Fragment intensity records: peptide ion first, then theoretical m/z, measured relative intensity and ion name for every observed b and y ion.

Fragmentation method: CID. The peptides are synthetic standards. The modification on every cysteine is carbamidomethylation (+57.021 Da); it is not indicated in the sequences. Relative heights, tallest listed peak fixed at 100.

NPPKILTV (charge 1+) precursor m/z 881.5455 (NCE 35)
309.16;4 b3
437.25;12 b4
445.30;1 y4
550.33;50 b5
573.40;4 y5
663.42;91 b6
670.45;78 y6
764.47;100 b7
767.50;96 y7

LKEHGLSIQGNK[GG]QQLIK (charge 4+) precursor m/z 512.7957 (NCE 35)
147.11;7 y1
186.12;1 b3 2+
187.14;1 y3 2+
226.80;3 b6 3+
242.19;14 b2
251.17;1 y4 2+
254.65;6 b4 2+
260.20;29 y2
283.16;8 b5 2+
315.20;3 y5 2+
329.20;4 y7 3+
336.19;3 b9 3+
339.70;55 b6 2+
355.20;5 b10 3+
371.23;8 b3
373.28;31 y3
383.22;14 b7 2+
390.89;4 y9 3+
393.22;2 b11 3+
428.59;11 y10 3+
436.27;40 y6 2+
439.76;42 b8 2+
457.60;6 y11 3+
473.93;57 b12 3+
493.29;41 y7 2+
495.29;30 y12 3+
501.34;60 y4
503.79;72 b9 2+
508.29;2 b4
516.61;2 b13 3+
521.80;10 y8 2+
532.30;14 b10 2+
559.30;32 b14 3+
559.98;13 y14 3+
565.31;22 b5
585.83;43 y9 2+
589.32;54 b11 2+
597.00;89 b15 3+
603.00;68 y15 3+
629.40;100 y5
634.69;50 b16 3+
642.38;21 y10 2+
645.70;77 y16 3+
678.39;20 b6
685.89;91 y11 2+
710.39;13 b12 2+
742.43;13 y12 2+
765.43;20 b7
770.94;29 y13 2+
774.42;11 b13 2+
838.45;12 b14 2+
839.47;15 y14 2+
871.54;10 y6
878.51;16 b8
894.99;22 b15 2+
903.99;1 y15 2+
951.53;1 b16 2+
985.58;2 y7
1006.57;2 b9
1042.60;6 y8

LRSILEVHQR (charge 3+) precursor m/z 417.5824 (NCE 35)
175.12;11 y1
220.62;65 y3 2+
270.19;100 b2
303.18;52 y2
334.68;4 y5 2+
357.22;7 b3
391.22;9 y6 2+
406.26;15 b7 2+
440.24;89 y3
447.76;2 y7 2+
470.31;27 b4
474.78;16 b8 2+
491.28;5 y8 2+
538.81;4 b9 2+
539.30;36 y4
569.33;2 y9 2+
583.39;23 b5
668.35;16 y5
712.44;87 b6
781.43;2 y6
811.50;22 b7

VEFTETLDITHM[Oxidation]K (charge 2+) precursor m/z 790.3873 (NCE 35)
229.12;3 b2
294.15;11 y2
376.19;10 b3
431.21;15 y3
477.23;5 b4
532.25;31 y4
552.27;5 y9 2+
602.80;18 y10 2+
606.28;7 b5
643.82;7 b11 2+
645.34;39 y5
676.33;100 y11 2+
707.32;7 b6
717.33;5 b12 2+
740.85;16 y12 2+
760.37;59 y6
820.41;8 b7
873.45;28 y7
935.44;16 b8
974.50;52 y8
1048.52;7 b9
1103.54;28 y9
1149.57;7 b10
1204.59;21 y10
1286.63;11 b11
1351.66;13 y11
1433.66;7 b12

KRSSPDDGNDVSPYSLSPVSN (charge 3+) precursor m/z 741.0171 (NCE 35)
220.09;2 y2
393.69;3 b7 2+
416.21;12 y4
479.22;1 b9 2+
503.25;7 y5
536.74;4 b10 2+
586.27;30 b11 2+
616.33;3 y6
629.79;18 b12 2+
671.35;1 b6
678.31;2 b13 2+
703.36;5 y7
759.84;8 b14 2+
786.37;2 b7
803.36;6 b15 2+
859.90;39 b16 2+
903.42;100 b17 2+
951.95;3 b18 2+
963.48;10 y9
1001.48;93 b19 2+
1045.00;76 b20 2+
1046.97;9 y20 2+
1050.51;9 y10

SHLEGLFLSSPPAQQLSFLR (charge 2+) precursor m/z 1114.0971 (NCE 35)
435.27;3 y3
467.22;3 b4
522.30;4 y4
524.25;2 b5
622.34;1 y11 2+
633.33;2 b12 2+
635.39;3 y5
637.33;12 b6
668.85;2 b13 2+
722.40;3 y13 2+
732.88;2 b14 2+
763.45;6 y6
784.40;20 b7
795.94;1 y14 2+
796.91;2 b15 2+
852.48;4 y15 2+
853.45;3 b16 2+
880.99;2 y16 2+
891.50;6 y7
896.97;6 b17 2+
897.48;34 b8
945.51;2 y17 2+
962.54;3 y8
970.50;2 b18 2+
984.51;20 b9
1002.05;6 y18 2+
1027.04;2 b19 2+
1059.59;12 y9
1070.58;11 y19 2+
1071.55;37 b10
1156.65;100 y10
1168.60;3 b11
1243.68;36 y11
1265.65;3 b12
1330.71;48 y12
1336.69;2 b13
1443.80;29 y13
1464.75;4 b14
1590.86;18 y14
1592.81;3 b15
1703.95;4 y15
1705.89;5 b16
1760.97;8 y16
1792.92;3 b17
1890.01;4 y17
1939.99;2 b18

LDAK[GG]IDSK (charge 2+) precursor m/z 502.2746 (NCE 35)
147.11;3 y1
229.12;44 b2
231.63;25 y4 2+
234.14;90 y2
271.65;2 b4 2+
300.16;9 b3
328.19;2 b5 2+
349.17;39 y3
352.70;1 y5 2+
385.71;4 b6 2+
388.22;64 y6 2+
429.22;15 b7 2+
445.73;42 y7 2+
462.26;72 y4
542.29;54 b4
655.38;29 b5
704.39;35 y5
770.40;100 b6
775.43;99 y6
857.44;11 b7
890.46;29 y7

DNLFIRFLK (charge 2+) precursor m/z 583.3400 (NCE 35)
230.08;25 b2
260.20;3 y2
343.16;11 b3
380.21;3 b6 2+
407.27;6 y3
412.26;5 y6 2+
453.75;3 b7 2+
468.81;18 y7 2+
490.23;8 b4
510.29;2 b8 2+
525.83;100 y8 2+
563.37;24 y4
603.31;2 b5
676.45;32 y5
759.41;11 b6
823.52;57 y6
906.48;15 b7
936.60;9 y7
1019.57;38 b8

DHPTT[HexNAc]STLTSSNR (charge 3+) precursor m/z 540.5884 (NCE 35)
226.10;2 b4 2+
232.12;1 y4 2+
253.09;2 b2
282.64;8 y5 2+
289.16;2 y2
339.18;5 y6 2+
350.15;2 b3
376.19;11 y3
378.16;1 b5 2+
433.22;12 y8 2+
451.19;4 b4
463.23;31 y4
472.20;9 b7 2+
528.75;100 b8 2+
564.27;27 y5
579.27;24 b9 2+
622.79;4 b10 2+
666.30;4 b11 2+
677.36;4 y6
684.34;2 y11 2+
723.32;2 b12 2+
752.87;1 y12 2+
943.40;4 b7
1056.48;3 b8

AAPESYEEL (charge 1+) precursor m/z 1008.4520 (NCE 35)
553.25;2 y4
619.27;9 b6
640.28;3 y5
748.31;22 b7
866.38;100 y7
877.36;46 b8

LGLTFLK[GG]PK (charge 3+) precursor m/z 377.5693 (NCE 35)
147.11;1 y1
171.11;4 b2
243.66;14 y3 2+
244.17;100 y2
284.20;2 b3
300.20;14 y4 2+
385.24;5 b4
424.26;7 y6 2+
444.27;17 b7 2+
480.80;12 y7 2+
486.30;49 y3
509.31;29 y8 2+
532.31;32 b5
599.39;10 y4
645.40;12 b6
746.46;3 y5
847.50;2 y6

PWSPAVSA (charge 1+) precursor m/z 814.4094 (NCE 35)
276.16;3 y3
284.14;3 b2
371.17;15 b3
444.25;66 y5
468.22;4 b4
531.28;26 y6
539.26;12 b5
638.33;100 b6
717.36;2 y7
725.36;47 b7

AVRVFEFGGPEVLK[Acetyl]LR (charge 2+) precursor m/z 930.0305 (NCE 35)
288.20;2 y2
327.21;12 b3
426.28;4 b4
458.31;6 y3
571.39;10 y4
573.35;10 b5
595.30;3 b11 2+
643.86;1 y11 2+
644.84;3 b12 2+
670.46;48 y5
701.38;1 b13 2+
702.39;59 b6
717.39;1 y12 2+
766.93;1 y13 2+
786.43;2 b14 2+
799.50;6 y6
842.97;2 b15 2+
844.98;7 y14 2+
849.46;14 b7
894.51;7 y15 2+
896.56;25 y7
906.48;17 b8
953.58;26 y8
963.50;14 b9
1010.60;57 y9
1060.56;3 b10
1157.67;100 y10
1189.60;49 b11
1286.71;25 y11
1288.67;20 b12
1401.75;21 b13
1433.78;30 y12
1532.85;27 y13
1571.86;11 b14
1684.94;20 b15

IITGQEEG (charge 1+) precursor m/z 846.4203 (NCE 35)
328.22;3 b3
334.12;5 y3
462.18;6 y4
513.30;22 b5
519.20;17 y5
620.25;100 y6
642.35;62 b6
733.34;3 y7
771.39;75 b7